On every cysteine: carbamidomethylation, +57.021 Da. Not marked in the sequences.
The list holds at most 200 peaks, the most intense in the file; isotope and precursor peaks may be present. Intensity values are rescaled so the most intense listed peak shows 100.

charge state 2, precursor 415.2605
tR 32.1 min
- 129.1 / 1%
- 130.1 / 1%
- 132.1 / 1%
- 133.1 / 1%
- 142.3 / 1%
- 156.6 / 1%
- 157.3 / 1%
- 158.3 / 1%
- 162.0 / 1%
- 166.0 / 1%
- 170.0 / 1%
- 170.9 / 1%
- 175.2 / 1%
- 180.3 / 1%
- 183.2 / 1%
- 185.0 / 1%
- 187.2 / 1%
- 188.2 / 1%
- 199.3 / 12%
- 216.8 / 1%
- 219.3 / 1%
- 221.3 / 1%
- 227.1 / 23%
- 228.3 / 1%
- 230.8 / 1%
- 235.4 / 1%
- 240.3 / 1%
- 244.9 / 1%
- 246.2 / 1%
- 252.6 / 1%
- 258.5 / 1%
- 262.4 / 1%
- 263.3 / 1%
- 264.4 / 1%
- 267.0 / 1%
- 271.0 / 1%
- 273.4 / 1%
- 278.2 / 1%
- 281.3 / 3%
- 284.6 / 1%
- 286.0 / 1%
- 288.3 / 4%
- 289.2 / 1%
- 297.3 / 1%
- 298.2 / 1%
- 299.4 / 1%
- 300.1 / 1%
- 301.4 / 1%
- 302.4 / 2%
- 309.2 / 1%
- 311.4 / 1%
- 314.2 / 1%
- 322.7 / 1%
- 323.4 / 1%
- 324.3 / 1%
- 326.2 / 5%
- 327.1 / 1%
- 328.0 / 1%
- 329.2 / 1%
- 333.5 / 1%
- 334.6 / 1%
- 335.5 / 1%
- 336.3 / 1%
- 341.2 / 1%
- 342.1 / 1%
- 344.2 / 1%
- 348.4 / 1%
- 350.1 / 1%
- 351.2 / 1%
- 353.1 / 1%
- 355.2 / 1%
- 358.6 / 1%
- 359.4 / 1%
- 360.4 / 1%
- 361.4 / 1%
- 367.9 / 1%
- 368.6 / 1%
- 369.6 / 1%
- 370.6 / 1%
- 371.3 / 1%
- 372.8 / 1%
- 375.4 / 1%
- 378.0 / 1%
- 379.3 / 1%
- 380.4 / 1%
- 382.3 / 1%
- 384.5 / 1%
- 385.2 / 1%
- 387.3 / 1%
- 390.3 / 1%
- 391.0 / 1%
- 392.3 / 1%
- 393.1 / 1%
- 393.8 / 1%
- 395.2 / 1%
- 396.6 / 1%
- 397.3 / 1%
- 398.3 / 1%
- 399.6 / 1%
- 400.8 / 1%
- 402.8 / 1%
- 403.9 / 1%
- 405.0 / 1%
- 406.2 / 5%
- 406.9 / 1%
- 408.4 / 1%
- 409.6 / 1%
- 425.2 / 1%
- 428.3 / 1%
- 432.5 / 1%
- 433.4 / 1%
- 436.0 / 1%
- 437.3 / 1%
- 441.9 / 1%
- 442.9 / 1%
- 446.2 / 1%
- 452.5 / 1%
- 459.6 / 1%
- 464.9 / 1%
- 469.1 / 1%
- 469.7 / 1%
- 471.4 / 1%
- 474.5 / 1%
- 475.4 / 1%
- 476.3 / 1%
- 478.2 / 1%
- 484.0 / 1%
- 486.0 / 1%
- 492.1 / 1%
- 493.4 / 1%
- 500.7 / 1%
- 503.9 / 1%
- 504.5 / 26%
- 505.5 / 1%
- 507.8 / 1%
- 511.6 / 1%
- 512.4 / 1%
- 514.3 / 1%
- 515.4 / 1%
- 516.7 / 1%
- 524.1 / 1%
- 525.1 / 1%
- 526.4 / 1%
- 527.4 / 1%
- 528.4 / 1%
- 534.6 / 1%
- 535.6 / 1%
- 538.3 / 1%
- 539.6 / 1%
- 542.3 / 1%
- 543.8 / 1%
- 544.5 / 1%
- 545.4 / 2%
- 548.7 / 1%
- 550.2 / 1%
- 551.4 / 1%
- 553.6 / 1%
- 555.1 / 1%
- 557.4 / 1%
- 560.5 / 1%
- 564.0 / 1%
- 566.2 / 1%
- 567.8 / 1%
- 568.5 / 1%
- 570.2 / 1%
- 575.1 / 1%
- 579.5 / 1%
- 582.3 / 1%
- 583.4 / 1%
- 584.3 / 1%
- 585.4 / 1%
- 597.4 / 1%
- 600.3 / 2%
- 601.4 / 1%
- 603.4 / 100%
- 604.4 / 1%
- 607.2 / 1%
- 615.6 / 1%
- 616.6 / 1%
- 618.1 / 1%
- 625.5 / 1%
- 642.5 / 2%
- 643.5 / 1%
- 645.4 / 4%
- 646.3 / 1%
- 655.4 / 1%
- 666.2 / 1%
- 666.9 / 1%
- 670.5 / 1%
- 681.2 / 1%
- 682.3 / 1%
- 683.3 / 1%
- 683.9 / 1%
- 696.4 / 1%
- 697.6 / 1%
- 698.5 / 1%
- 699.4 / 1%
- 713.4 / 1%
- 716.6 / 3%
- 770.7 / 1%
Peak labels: y5+ (603.4); y4+ (504.5); b2+ (227.1); a2+ (199.3); b3+ (326.2); y2+ (288.3); y6+ (716.6); y5+ 13C (604.4); y4+ 13C (505.5)
Assignment: LLVSELR
Assignment confidence: probable
Alternative assignments: nothing close
Explained intensity: 70% | Observed mass: 828.506 Da | Residues whose order the peaks leave open: S4-E5, L6-R7

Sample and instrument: The origin of the sample is Verticillium longisporum. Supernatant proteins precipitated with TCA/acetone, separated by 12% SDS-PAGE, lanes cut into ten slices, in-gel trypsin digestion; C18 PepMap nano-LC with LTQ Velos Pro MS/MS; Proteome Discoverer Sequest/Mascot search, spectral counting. Recorded for this sample: strain: Vl43; material: culture supernatant (exoproteome); medium: simulated xylem medium; time: 4 days in test medium after 4 days pre-culture. Protease for the digest: trypsin. The fragmentation method was CID, and the measurements were made on LTQ Orbitrap Velos. Fragment tolerance: 0.5 m/z.